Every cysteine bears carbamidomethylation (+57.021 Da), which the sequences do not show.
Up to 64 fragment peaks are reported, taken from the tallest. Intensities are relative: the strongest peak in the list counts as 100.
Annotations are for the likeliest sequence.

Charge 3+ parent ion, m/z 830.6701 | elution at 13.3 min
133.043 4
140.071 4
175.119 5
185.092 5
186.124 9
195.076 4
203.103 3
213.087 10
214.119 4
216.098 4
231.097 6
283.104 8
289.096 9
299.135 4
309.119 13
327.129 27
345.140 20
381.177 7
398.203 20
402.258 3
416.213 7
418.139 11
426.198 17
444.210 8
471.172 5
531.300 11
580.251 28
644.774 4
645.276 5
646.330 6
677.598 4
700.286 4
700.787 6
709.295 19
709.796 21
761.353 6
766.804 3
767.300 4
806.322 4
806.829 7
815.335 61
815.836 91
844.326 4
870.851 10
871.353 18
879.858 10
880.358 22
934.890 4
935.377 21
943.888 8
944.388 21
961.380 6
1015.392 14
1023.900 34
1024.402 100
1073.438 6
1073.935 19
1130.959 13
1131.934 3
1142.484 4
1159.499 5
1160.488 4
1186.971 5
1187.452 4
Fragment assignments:
ion	m/z
y1 +R	175.119
y3 +RA	402.258
y4 +E	531.300
y5 +D	646.330
y6 +D	761.353
y6^2+	381.177
y10	1159.499
y10^2+	580.251
y11^2+ +E	644.774
y12^2+ +E	709.295
y13^2+ +D	766.804
y14^2+ +P	815.335
y15^2+ +E	879.858
y16^2+ +Q	943.888
y17^2+ +C	1023.900
b2 +ET	231.097
b3 +N	345.140
b4 +V	444.210
y12-H2O^2+	700.286
y12-NH3^2+	700.787
y14-H2O^2+	806.322
y14-NH3^2+	806.829
y15-H2O^2+	870.851
y16-H2O^2+	934.890
y16-NH3^2+	935.377
y17-NH3^2+	1015.392
b2-H2O	213.087
b3-H2O	327.129
b4-H2O	426.198
a2	203.103
a4	416.213
internal NV-CO	186.124
internal NV	214.119
internal TN	216.098
internal CQ	289.096
internal CQE	418.139
internal EPDE	471.172
immonium C(cam)	133.043
y11^2+ isotope	645.276
y12^2+ isotope	709.796
y13^2+ isotope	767.300
y14^2+ isotope	815.836
y15-H2O^2+ isotope	871.353
Match: ETNVCQEPDEEPGEDDDERAR (99%)
Calculated monoisotopic mass: 2488.9885 Da | Matched intensity: 67% | Backbone bonds with an ion: 15 of 20 | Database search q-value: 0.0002 | Neutral mass: 2488.988 Da

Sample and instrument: Enzyme: trypsin. MS/MS fragmentation: HCD.